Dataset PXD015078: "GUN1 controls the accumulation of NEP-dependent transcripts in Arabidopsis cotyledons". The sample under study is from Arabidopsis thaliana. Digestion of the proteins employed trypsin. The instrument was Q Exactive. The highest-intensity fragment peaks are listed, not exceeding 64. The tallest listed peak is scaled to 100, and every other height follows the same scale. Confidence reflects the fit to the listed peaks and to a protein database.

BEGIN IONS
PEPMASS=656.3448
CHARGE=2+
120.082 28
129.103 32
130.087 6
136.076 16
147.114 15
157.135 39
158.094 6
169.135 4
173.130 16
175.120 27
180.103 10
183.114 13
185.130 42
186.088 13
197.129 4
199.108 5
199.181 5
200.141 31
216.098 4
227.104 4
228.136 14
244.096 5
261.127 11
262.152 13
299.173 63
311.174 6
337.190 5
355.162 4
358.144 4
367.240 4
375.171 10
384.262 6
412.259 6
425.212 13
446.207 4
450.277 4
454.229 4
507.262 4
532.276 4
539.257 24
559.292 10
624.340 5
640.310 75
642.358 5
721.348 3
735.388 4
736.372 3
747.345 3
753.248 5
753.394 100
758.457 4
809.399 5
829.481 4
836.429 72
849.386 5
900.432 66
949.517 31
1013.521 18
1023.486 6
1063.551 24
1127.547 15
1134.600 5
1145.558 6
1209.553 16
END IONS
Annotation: [(175.120, "y_1"), (262.152, "y_2"), (425.212, "y_3"), (539.257, "y_4"), (640.310, "y_5"), (753.394, "y_6"), (900.432, "y_7"), (1013.521, "y_8"), (507.262, "y_8²⁺"), (1127.547, "y_9"), (185.130, "b_2"), (299.173, "b_3"), (412.259, "b_4"), (559.292, "b_5"), (158.094, "y_1-NH3"), (735.388, "y_6-H2O"), (736.372, "y_6-NH3"), (836.429, "y_7-CH4SO"), (949.517, "y_8-CH4SO"), (1134.600, "y_10-CH4SO"), (157.135, "a_2"), (384.262, "a_4"), (624.340, "prec-CH4SO²⁺"), (186.088, "internal-AN"), (200.141, "internal-NL-CO"), (216.098, "internal-TN"), (228.136, "internal-NL"), (261.127, "internal-LM(ox)"), (375.171, "internal-NLM(ox)"), (446.207, "internal-ANLM(ox)"), (136.076, "imm Y")]
Peptide call: LANLM(ox)LTNYSR (confidence 0.99)
Chemical formula: C56H94N16O18S | Theoretical neutral mass: 1310.6653 Da | Mass error: +7.4 ppm | Intensity explained: 74% | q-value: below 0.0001 | Neutral mass: 1310.675 Da